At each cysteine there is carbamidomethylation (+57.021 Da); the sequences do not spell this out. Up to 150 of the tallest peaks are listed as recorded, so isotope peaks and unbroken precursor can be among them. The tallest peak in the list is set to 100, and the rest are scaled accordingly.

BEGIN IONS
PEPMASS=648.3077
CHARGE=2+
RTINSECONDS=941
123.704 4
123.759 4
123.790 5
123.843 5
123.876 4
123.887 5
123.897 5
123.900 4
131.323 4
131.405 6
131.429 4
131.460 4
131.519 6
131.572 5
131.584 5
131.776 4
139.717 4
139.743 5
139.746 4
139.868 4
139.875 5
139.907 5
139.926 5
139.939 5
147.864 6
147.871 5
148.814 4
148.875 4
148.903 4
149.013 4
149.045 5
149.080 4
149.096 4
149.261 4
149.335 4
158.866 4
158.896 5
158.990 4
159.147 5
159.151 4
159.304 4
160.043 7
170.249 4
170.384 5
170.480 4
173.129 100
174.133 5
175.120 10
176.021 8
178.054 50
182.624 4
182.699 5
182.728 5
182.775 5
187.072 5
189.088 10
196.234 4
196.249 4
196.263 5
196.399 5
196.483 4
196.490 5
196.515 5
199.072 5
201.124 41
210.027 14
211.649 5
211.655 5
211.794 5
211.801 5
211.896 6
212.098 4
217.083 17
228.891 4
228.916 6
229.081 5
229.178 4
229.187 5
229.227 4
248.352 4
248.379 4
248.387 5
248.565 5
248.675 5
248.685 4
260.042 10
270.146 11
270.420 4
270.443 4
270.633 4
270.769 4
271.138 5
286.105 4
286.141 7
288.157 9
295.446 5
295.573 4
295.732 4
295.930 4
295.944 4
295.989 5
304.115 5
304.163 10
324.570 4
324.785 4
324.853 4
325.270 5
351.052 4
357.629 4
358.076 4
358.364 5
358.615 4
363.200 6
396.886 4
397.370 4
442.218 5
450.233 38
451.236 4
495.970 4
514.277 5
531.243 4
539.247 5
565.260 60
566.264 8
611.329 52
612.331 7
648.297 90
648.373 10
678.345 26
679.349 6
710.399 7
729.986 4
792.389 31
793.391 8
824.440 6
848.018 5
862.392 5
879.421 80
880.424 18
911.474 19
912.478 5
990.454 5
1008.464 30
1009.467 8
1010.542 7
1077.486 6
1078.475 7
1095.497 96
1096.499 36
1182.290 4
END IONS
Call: SLSESNIDSSTR - very high, 99%
Chemical formula: C50H86N16O24 | Calculated monoisotopic mass: 1294.6001 Da | Precursor error: +0.6 ppm | Explained intensity: 47% | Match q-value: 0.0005 | Source protein: RNA polymerase sigma-54 factor RpoN (rpoN, A0A2C9CAG9) | Position in protein: 314-325 | Order taken from the database: S1-L2, S10-T11
Peaks accounted for: 173.13 = a2, 174.13 = a2 13C, 175.12 = y1, 189.09 = internal-ST, 199.07 = internal-SE-H2O, 201.12 = b2, 217.08 = internal-SE, 270.15 = b3-H2O, 286.11 = internal-SES-H2O, 288.16 = b3, 304.12 = internal-SES, 363.20 = y3, 450.23 = y4, 451.24 = y4 13C, 539.25 = y10-H2O^2+, 565.26 = y5, 566.26 = y5 13C, 678.35 = y6, 679.35 = y6 13C, 792.39 = y7, 793.39 = y7 13C, 862.39 = y8-NH3, 879.42 = y8, 880.42 = y8 13C, 990.45 = y9-H2O, 1008.46 = y9, 1009.47 = y9 13C, 1077.49 = y10-H2O, 1078.48 = y10-NH3, 1095.50 = y10, 1096.50 = y10 13C

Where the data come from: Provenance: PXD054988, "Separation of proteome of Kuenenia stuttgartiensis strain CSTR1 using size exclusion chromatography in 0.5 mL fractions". The sample originates from Candidatus Kuenenia stuttgartensis. Peptides were produced with trypsin as the protease. The fragmentation method was HCD, and the measurements were made on Orbitrap Fusion.